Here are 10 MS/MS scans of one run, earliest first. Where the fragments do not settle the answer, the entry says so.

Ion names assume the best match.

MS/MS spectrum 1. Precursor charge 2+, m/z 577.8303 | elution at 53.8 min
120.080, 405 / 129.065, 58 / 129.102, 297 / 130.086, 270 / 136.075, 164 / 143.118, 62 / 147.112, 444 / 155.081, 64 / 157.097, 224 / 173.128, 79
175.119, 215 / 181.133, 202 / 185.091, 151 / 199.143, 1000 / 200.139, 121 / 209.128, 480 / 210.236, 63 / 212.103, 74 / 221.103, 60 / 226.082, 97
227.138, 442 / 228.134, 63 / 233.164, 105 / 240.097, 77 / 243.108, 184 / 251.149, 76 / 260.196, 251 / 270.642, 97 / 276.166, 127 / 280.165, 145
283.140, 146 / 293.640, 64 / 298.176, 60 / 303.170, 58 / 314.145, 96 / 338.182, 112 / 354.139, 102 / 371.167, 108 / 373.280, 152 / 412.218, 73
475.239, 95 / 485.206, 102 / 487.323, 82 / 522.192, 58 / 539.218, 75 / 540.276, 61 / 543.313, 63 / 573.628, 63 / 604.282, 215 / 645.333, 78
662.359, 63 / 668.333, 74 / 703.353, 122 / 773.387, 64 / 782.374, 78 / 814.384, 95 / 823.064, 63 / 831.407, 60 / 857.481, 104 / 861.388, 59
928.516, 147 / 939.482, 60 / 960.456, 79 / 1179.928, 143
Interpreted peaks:
y1 +K 147.112
y2 +L 260.196
y3 +I 373.280
y4 +N 487.323
y7 +NQQ 857.481
y8 +A 928.516
b2 +[Delta:H(2)C(2)]-LS 227.138
b3 +A 298.176
b4 +N 412.218
b5 +Q 540.276
b6 +Q 668.333
b7 +N 782.374
y1-18 129.102
y1-17 130.086
b2-18 209.128
b3-18 280.165
a2 199.143
internal-NI-28 200.139
internal-NI 228.134
internal-NQ 243.108
internal-ANQ 314.145
internal-NQQ 371.167
internal-NQQN 485.206
Leading candidate: [Delta:H(2)C(2)]-LSANQQNILK (85%)
Calculated monoisotopic mass: 1153.6455 Da
Error: +0.5 ppm
From protein: Transmembrane protein 33 (TMEM33, P57088)
Measured neutral mass: 1153.646 Da

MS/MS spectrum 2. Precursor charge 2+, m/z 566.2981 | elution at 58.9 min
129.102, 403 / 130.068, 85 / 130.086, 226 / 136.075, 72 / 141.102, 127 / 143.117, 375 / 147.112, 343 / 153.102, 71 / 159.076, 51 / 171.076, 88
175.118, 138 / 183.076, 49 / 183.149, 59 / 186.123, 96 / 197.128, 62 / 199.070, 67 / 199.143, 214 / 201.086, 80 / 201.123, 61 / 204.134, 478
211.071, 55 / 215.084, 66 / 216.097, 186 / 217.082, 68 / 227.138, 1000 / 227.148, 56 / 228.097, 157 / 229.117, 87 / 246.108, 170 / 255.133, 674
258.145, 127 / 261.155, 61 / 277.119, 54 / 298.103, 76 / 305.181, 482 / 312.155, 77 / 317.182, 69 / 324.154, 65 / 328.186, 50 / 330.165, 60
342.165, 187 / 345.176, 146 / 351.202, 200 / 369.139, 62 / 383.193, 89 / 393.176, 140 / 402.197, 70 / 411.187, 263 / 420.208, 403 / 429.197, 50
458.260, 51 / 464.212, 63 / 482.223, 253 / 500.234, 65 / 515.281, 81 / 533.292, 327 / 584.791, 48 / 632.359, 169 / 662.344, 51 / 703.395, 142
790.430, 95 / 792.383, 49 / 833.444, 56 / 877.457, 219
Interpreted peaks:
y1 +K 147.112
y2 +G 204.134
y3 +T 305.181
y4 +D 420.208
y5 +L 533.292
y6 +V 632.359
y7 +A 703.395
y8 +S 790.430
y9 +S 877.457
b2 +[Delta:H(2)C(2)]-LD 255.133
b3 +S 342.165
b4 +S 429.197
b5 +A 500.234
y1-18 129.102
y1-17 130.086
y2-18 186.123
y4-18 402.197
y5-18 515.281
y5-18^2 258.145
b3-18 324.154
b4-18 411.187
b5-18 482.223
a2 227.138
internal-SA 159.076
internal-DT-18 199.070
internal-LD-28 201.123
internal-DT 217.082
internal-SSA-18 228.097
internal-LD 229.117
internal-SSA 246.108
internal-LDT-18 312.155
internal-VLD 328.186
internal-LDT 330.165
internal-SSAV 345.176
Leading candidate: [Delta:H(2)C(2)]-LDSSAVLDTGK (90%)
Calculated monoisotopic mass: 1130.5819 Da
Error: -0.2 ppm
From protein: Leucine-rich PPR motif-containing protein, mitochondrial (LRPPRC, P42704)
Measured neutral mass: 1130.582 Da

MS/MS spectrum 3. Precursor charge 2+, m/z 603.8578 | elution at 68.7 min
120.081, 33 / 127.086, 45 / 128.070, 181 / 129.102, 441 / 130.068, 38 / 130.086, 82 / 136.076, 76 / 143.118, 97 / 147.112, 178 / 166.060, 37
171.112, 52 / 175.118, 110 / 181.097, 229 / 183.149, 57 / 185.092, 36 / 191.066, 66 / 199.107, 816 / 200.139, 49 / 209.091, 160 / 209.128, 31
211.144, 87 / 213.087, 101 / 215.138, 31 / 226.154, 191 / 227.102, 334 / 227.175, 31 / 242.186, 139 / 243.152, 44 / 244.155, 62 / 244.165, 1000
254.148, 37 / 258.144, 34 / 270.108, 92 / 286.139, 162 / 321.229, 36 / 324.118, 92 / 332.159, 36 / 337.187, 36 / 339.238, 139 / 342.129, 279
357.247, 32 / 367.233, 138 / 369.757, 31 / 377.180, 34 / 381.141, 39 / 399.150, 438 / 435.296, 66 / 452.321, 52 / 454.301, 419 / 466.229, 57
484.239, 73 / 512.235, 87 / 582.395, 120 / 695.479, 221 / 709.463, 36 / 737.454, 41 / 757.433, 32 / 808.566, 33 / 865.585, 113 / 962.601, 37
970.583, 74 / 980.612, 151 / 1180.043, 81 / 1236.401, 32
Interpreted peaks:
y1 +K 147.112
y2 +P 244.165
y3 +L 357.247
y4 +P 454.301
y5 +K 582.395
y6 +L 695.479
y7 +I 808.566
y8 +G 865.585
y9 +D 980.612
b2 +[Delta:H(2)C(2)]-EA 227.102
b3 +D 342.129
b4 +G 399.150
b5 +I 512.235
y1-18 129.102
y1-17 130.086
y2-18 226.154
y3-18 339.238
y9-18 962.601
b2-18 209.091
b3-18 324.118
b4-18 381.141
a1 128.070
a2 199.107
a5 484.239
internal-GI-28 143.118
internal-GI 171.112
internal-PL-28 183.149
internal-PL 211.144
internal-IL 227.175
internal-LK 242.186
internal-DGI 286.139
internal-ILKP 452.321
Leading candidate: [Delta:H(2)C(2)]-EADGILKPLPK (85%)
Calculated monoisotopic mass: 1205.7020 Da
Error: -0.8 ppm
From protein: Alanine--tRNA ligase, cytoplasmic (AARS1, P49588)
Measured neutral mass: 1205.701 Da

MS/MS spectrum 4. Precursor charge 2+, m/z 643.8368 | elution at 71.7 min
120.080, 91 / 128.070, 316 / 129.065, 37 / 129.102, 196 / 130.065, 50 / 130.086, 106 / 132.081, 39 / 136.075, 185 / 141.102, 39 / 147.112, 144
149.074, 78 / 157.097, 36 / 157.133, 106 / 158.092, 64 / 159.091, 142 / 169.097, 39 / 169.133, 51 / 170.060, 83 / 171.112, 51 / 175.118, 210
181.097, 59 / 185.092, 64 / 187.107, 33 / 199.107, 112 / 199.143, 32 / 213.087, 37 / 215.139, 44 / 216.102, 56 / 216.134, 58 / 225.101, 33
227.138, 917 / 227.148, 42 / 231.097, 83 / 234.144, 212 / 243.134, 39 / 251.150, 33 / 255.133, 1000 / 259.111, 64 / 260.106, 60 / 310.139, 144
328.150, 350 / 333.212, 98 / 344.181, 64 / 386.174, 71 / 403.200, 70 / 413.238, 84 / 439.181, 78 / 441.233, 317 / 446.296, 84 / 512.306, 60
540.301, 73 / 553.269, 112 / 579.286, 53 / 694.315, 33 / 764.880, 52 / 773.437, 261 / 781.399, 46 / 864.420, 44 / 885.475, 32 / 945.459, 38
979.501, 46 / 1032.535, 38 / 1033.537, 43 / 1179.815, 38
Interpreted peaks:
y1 +K 147.112
y2 +S 234.144
y3 +V 333.212
y4 +L 446.296
y7 +PTE 773.437
y9 +MQ 1032.535
b2 +[Delta:H(2)C(2)]-VE 255.133
b3 +M 386.174
y1-18 129.102
y1-17 130.086
y2-18 216.134
b6-18 694.315
a2 227.138
internal-VS-18 169.097
internal-PT-28 171.112
internal-PT-18 181.097
internal-VS 187.107
internal-PT 199.107
internal-TE-18 213.087
internal-EL-28 215.139
internal-TE 231.097
internal-EL 243.134
internal-MQ 260.106
internal-PTE-18 310.139
internal-PTE 328.150
internal-TEL 344.181
internal-PTEL 441.233
internal-PTELV 540.301
y9 13C 1033.537
Leading candidate: [Delta:H(2)C(2)]-VEMQPTELVSK (85%)
Calculated monoisotopic mass: 1285.6588 Da
Error: +0.2 ppm
From protein: Band 4.1-like protein 2 (EPB41L2, O43491)
Measured neutral mass: 1285.659 Da

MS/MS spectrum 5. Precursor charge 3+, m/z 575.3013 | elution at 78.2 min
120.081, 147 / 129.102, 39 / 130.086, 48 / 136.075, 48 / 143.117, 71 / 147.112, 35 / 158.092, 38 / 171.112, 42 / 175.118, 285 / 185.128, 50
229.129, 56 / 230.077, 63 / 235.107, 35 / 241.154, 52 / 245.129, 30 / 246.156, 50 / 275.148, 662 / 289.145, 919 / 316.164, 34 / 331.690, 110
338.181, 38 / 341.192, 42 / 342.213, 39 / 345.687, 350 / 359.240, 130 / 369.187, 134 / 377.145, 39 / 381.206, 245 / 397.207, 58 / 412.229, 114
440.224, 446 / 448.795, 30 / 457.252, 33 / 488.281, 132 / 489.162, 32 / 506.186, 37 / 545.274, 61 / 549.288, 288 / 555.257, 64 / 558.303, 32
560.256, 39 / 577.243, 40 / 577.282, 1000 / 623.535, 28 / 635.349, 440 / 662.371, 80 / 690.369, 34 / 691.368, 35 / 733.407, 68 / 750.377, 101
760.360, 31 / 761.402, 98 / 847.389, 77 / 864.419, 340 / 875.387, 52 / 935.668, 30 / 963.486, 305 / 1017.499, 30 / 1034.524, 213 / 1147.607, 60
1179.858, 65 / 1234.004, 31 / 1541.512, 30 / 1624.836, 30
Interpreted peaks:
y1 +R 175.118
y2 +A 246.156
y3 +L 359.240
y4 +E 488.281
y5 +F 635.349
y6 +D 750.377
y7 +N 864.419
y8 +V 963.486
y9 +A 1034.524
y10 +L 1147.607
b3 +[Delta:H(2)C(2)]-RGE 369.187
b4 +A 440.224
b5 +H 577.282
b5^2 289.145
b6 +L 690.369
b6^2 345.687
b7 +A 761.402
b7^2 381.206
b10^2 +VND 545.274
y1-17 158.092
y2-17 229.129
y3-17 342.213
y7-17 847.389
y9-17 1017.499
b5-17 560.256
a3 341.192
a4 412.229
a5 549.288
a6 662.371
a7 733.407
internal-AV-28 143.117
internal-AV 171.112
internal-LA 185.128
internal-ND 230.077
internal-NDF 377.145
internal-NDFE 506.186
imm. F 120.081
Leading candidate: [Delta:H(2)C(2)]-RGEAHLAVNDFELAR (85%)
Calculated monoisotopic mass: 1722.8802 Da
Error: +1.1 ppm
From protein: Peptidyl-prolyl cis-trans isomerase FKBP4 (FKBP4, Q02790)
Measured neutral mass: 1722.882 Da

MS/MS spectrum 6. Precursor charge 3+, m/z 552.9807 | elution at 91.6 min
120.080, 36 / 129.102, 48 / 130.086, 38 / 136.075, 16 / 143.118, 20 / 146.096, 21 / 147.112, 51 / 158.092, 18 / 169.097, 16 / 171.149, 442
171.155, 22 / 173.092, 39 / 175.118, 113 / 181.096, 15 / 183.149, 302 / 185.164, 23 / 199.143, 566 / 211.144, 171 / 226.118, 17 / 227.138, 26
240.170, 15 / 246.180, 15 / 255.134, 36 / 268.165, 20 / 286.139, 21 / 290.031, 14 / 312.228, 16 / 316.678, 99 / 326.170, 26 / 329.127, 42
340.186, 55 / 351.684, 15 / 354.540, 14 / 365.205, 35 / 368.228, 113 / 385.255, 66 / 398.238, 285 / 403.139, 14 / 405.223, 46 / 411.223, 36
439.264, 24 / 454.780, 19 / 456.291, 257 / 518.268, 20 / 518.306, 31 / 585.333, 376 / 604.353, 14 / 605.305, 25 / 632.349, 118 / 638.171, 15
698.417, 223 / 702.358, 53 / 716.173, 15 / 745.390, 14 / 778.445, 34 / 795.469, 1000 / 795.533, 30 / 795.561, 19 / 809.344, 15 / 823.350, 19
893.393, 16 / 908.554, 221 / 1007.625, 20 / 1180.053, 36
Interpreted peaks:
y1 +K 147.112
y5 605.305
y6 +P 702.358
y6^2 351.684
b2 +[Delta:H(2)C(2)]-LQ 268.165
b3 +H 405.223
b4 +I 518.306
b5 +N 632.349
b5^2 316.678
b6^2 +P 365.205
y1-18 129.102
y1-17 130.086
a2 240.170
a5 604.353
Leading candidate: [Delta:H(2)C(2)]-LQHINPLLPAC[Carbamidomethyl]LNK (40%)
Measured neutral mass: 1655.920 Da

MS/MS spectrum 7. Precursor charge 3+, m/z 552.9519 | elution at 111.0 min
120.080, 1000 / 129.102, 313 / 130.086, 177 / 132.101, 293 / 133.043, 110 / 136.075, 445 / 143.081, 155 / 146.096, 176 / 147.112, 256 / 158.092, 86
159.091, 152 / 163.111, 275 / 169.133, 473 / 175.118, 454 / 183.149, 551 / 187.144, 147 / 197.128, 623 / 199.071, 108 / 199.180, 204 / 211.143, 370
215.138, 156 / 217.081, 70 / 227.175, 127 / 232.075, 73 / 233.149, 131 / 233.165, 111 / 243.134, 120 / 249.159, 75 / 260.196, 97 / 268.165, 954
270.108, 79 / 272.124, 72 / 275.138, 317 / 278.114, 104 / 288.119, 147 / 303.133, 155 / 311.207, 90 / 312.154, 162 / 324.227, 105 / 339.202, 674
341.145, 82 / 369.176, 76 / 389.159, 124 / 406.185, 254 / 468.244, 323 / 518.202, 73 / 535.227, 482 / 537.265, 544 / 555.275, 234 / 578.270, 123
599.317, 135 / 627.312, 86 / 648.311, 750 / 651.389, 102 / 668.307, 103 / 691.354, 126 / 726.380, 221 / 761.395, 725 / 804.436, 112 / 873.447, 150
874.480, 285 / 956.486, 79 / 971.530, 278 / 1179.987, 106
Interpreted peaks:
y1 +R 175.118
y3 +C[Carbamidomethyl]A 406.185
y4 +E 535.227
y5 +L 648.311
y6 +L 761.395
y7 +L 874.480
y8 +P 971.530
b2 +[Delta:H(2)C(2)]-VA 197.128
b3 +A 268.165
b4 +A 339.202
b5 +E 468.244
b6 +S 555.275
y1-17 158.092
y3-17 389.159
y4-17 518.202
b6-18 537.265
b7-18 668.307
a2 169.133
a4 311.207
internal-AA 143.081
internal-PL-28 183.149
internal-ES-18 199.071
internal-LL-28 199.180
internal-PL 211.143
internal-LE-28 215.138
internal-ES 217.081
internal-LL 227.175
internal-C[Carbamidomethyl]A 232.075
internal-LE 243.134
internal-AES-18 270.108
internal-AAE 272.124
internal-AES 288.119
internal-PLL 324.227
internal-PLLLEC[Carbamidomethyl] 726.380
imm. C(cam) 133.043
Leading candidate: [Delta:H(2)C(2)]-VAAAESMPLLLEC[Carbamidomethyl]AR (90%)
Calculated monoisotopic mass: 1655.8375 Da
Error: -2.2 ppm
From protein: Importin-5 (IPO5, O00410)
Measured neutral mass: 1655.834 Da

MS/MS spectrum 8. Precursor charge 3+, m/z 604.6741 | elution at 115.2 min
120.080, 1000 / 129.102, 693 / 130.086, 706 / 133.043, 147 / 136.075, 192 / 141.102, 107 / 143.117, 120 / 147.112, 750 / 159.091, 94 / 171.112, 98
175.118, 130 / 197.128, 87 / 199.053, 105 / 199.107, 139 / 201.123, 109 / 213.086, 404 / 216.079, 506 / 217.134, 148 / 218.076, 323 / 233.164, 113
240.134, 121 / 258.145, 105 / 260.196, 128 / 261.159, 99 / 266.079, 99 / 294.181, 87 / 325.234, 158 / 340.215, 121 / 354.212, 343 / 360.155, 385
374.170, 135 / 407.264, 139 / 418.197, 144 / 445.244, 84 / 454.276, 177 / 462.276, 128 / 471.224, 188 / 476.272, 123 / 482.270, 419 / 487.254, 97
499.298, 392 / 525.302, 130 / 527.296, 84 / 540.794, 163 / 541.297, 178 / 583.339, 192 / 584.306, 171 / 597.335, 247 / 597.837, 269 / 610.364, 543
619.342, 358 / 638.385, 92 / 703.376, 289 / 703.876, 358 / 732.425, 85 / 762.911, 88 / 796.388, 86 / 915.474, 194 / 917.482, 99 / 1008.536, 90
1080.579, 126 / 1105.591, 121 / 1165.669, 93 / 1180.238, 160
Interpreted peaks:
y1 +K 147.112
y2 +I 260.196
y3 +F 407.264
y5 +PD 619.342
y6 +L 732.425
y8 +FE 1008.536
y9 +P 1105.591
b4 482.270
b5 +K 610.364
b6^2 +P 354.212
b8^2 +PF 476.272
b9 +E 1080.579
b9^2 540.794
b10^2 +L 597.335
b12^2 +PD 703.376
y1-18 129.102
y1-17 130.086
a3 325.234
a4 454.276
internal-GI-28 143.117
internal-GI 171.112
internal-PD 213.086
internal-FI-28 233.164
internal-EK-18 240.134
internal-EK 258.145
internal-FI 261.159
internal-PDF 360.155
internal-PFE 374.170
internal-PPFE 471.224
internal-PFEL 487.254
internal-PPFEL 584.306
imm. F 120.080
b9^2 13C 541.297
b10^2 13C 597.837
b12^2 13C 703.876
Leading candidate: [Delta:H(2)C(2)]-RGIEKPPFELPDFIK (70%)
Measured neutral mass: 1811.000 Da

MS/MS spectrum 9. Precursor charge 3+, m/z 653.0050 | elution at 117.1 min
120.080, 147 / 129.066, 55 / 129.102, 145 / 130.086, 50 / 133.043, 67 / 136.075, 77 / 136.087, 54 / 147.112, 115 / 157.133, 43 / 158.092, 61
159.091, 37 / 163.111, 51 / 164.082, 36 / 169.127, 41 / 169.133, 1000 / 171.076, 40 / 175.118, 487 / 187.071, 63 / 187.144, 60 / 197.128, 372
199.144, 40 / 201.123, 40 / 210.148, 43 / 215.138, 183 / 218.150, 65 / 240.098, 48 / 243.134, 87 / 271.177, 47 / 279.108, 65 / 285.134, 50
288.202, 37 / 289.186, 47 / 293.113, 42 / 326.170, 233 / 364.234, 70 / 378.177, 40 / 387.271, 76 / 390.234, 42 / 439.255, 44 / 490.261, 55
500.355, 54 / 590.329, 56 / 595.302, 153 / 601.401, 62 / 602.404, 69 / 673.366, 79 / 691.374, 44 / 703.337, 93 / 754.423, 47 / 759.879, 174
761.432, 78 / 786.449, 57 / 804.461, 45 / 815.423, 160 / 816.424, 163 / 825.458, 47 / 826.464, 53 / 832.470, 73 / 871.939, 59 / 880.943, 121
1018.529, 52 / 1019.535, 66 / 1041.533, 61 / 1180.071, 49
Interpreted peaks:
y1 +R 175.118
y4 +LSD 490.261
y7 +PVE 815.423
y10^2 +MSR 595.302
y12^2 +TD 703.337
y13^2 +L 759.879
y14^2 +I 816.424
y15^2 +E 880.943
b2 +[Delta:H(2)C(2)]-GI 197.128
b3 +E 326.170
b4 +I 439.255
y1-17 158.092
y9-17 1041.533
y15-18^2 871.939
a2 169.133
internal-LT-28 187.144
internal-LS 201.123
internal-LT 215.138
internal-IE 243.134
Leading candidate: [Delta:H(2)C(2)]-GIEILTDMSRPVELSDR (85%)
Calculated monoisotopic mass: 1955.9986 Da
Error: -2.8 ppm
From protein: T-complex protein 1 subunit delta (CCT4, P50991)
Measured neutral mass: 1955.993 Da

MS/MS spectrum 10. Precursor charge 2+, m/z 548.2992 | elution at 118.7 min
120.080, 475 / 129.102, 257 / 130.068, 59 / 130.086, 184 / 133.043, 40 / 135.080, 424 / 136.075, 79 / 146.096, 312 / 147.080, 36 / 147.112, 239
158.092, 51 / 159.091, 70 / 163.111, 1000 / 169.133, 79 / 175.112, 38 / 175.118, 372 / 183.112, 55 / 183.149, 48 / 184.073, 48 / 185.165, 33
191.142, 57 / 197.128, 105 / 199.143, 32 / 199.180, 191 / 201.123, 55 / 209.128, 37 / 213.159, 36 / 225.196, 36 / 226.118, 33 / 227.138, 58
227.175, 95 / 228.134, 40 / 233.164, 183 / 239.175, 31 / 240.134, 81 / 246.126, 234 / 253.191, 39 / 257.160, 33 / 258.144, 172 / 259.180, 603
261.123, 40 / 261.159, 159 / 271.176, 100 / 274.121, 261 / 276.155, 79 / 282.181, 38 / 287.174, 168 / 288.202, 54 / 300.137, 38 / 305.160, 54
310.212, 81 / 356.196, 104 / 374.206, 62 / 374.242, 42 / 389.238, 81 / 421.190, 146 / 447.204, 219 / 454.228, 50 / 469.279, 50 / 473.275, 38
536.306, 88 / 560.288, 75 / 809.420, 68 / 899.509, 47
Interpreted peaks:
y1 +K 147.112
y2 +E 276.155
y3 +L 389.238
y4 +F 536.306
y6 +C[Carbamidomethyl]I 809.420
b2 +[Delta:H(2)C(2)]-FL 287.174
b3 +C[Carbamidomethyl] 447.204
b4 +I 560.288
y1-18 129.102
y1-17 130.086
y2-18 258.144
a1 146.096
a2 259.180
internal-IFL 374.242
internal-C[Carbamidomethyl]IF 421.190
imm. F 120.080
imm. C(cam) 133.043
Leading candidate: [Delta:H(2)C(2)]-FLC[Carbamidomethyl]IFLEK (90%)
Calculated monoisotopic mass: 1094.5834 Da
Error: +0.4 ppm
From protein: DNA-dependent protein kinase catalytic subunit (PRKDC, P78527)
Measured neutral mass: 1094.584 Da

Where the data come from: Sample origin: Homo sapiens. Sample details: strain: OCI-AML5; material: cells. enzyme=trypsin. Instrument: Q Exactive HF (fragmentation by HCD).